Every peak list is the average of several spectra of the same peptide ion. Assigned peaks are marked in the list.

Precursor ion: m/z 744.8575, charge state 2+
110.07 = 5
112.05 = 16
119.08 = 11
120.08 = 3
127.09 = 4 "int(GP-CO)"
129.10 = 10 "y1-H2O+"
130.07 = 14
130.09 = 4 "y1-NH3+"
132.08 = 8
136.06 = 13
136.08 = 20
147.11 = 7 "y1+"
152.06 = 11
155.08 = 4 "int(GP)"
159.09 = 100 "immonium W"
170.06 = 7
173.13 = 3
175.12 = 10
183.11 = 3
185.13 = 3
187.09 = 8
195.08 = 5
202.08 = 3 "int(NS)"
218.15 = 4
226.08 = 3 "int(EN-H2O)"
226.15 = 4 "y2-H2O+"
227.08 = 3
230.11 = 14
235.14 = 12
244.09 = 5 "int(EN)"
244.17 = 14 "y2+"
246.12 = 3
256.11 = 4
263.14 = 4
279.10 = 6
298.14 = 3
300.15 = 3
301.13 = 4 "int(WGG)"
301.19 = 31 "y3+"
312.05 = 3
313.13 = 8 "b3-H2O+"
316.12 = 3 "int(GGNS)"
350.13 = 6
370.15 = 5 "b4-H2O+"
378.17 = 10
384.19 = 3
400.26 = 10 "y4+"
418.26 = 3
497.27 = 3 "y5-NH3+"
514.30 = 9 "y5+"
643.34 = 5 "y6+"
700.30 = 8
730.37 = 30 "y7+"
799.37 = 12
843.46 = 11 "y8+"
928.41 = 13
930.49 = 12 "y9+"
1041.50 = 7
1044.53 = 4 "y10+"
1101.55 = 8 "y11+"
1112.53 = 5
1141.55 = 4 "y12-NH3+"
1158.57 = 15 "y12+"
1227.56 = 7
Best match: GSWGGNSISENVGPK
Match probability: 99%
Alternatives: none
Mods: none; Chemical formula: C63H97N19O23; Monoisotopic mass: 1487.7005 Da; Bonds covered: 12 of 14; From protein: Bifunctional aldehyde-alcohol dehydrogenase AdhE (adhE, P0A9Q7); Taxon: Escherichia coli; Order not shown by the fragments: G1-W3

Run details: The sample material stems from Escherichia coli. Fragmentation: HCD.